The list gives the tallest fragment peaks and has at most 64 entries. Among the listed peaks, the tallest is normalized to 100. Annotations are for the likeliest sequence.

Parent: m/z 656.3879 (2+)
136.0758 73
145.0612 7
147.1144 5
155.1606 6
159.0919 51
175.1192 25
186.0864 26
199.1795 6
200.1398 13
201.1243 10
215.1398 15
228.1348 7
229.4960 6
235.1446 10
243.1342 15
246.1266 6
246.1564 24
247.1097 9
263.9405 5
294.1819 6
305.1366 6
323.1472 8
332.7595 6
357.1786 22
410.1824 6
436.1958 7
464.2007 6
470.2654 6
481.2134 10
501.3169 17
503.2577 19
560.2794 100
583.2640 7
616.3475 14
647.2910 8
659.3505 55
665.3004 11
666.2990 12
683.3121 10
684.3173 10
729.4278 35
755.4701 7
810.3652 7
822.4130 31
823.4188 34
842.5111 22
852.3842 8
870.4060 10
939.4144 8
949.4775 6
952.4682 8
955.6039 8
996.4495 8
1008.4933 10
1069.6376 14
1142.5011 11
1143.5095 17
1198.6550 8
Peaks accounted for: {"175.1192": "y1", "215.1398": "a2", "243.1342": "b2", "357.1786": "b3", "470.2654": "b4", "501.3169": "y4", "616.3475": "y5", "729.4278": "y6", "842.5111": "y7", "955.6039": "y8", "1069.6376": "y9"}
Proposed peptide: IENLILDVLNR
ID confidence: firm, 99%
Alternatives: none
Modified residues: none | Elemental formula: C58H102N16O18 | Calculated monoisotopic mass: 1310.7558 Da | Error: +4.1 ppm | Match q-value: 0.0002 | Residues the ladder does not order: I1-E2, V8-N10
Probably co-isolated: NAHSATTWSGQYVGGAEAR, 3+, precursor 654.98. Ions: b2 186.0864, y2 246.1564, b3 323.1472, b4 410.1824, y5 503.2577, y6 560.2794, y7 659.3505, b7 683.3121, y8 822.4130

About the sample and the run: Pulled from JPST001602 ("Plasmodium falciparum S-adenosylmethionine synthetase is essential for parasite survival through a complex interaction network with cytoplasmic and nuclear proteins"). Recorded for this sample: organism: Plasmodium falciparum; strain: NF54; extract: streptavidin pull-down of biotinylated proteins; method: nanoLC-MS/MS Orbitrap Exploris 480 DDA positive mode. Digestion protease: trypsin. Ion dissociation was performed by HCD.